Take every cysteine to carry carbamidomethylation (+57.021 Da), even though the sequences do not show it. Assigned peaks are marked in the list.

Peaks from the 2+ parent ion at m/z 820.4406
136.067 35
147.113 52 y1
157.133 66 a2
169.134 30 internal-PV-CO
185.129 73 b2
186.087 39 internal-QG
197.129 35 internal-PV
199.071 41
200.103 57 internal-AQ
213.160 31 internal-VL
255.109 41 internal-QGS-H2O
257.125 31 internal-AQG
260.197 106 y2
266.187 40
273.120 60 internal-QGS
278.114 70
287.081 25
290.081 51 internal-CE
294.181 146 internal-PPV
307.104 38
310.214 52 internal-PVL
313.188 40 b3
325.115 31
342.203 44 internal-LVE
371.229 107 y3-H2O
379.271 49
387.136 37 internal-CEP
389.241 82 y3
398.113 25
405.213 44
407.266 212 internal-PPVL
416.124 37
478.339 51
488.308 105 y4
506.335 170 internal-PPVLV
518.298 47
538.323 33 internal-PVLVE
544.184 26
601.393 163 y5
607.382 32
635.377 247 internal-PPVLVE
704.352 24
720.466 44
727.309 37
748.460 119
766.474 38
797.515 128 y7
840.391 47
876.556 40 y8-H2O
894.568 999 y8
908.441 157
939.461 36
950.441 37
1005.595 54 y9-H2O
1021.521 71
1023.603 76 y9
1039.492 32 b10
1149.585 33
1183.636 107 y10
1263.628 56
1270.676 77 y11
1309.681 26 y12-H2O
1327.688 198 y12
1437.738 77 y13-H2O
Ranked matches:
1. IAQGSCEPPVLVELK, 0.99
Mods: only the fixed ones
Molecular formula: C72H122N18O23S
Share of listed intensity explained: 75%
Bond coverage: 12 of 14
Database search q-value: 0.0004
Neutral mass: 1638.867 Da
Cleavage: one end was not made by the enzyme

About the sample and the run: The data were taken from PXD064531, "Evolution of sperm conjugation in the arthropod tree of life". Conditions of this sample: organism: Cuerna striata; material: spermatostyles (pooled from several males); extract: SDS-PAGE gel slice, in-gel tryptic digest; fraction: gel slice 3. Enzyme: trypsin. The instrument was Orbitrap Fusion Lumos.